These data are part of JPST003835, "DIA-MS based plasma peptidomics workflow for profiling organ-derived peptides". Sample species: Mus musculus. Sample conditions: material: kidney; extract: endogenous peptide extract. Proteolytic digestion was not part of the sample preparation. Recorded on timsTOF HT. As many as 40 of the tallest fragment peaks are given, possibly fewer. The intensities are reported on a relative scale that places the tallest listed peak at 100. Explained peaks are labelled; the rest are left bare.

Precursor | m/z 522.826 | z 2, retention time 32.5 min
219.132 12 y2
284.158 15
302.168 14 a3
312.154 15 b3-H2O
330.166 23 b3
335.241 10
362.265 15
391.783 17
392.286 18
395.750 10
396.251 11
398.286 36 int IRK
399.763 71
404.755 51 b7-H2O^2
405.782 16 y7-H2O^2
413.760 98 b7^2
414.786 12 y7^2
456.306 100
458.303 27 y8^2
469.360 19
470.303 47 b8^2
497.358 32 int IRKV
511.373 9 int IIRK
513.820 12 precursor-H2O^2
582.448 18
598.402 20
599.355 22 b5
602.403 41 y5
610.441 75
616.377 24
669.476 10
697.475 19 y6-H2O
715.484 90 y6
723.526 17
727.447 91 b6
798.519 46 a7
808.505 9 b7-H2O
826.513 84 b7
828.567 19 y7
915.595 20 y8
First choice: [Acetyl]-SSIIRKVIS
Conf.: almost certain, 99%
Modified residues: acetylation on the N-terminus
Chemical formula: C46H85N13O14
Calculated mass: 1043.6339 Da
Backbone bonds with an ion: 8 of 8
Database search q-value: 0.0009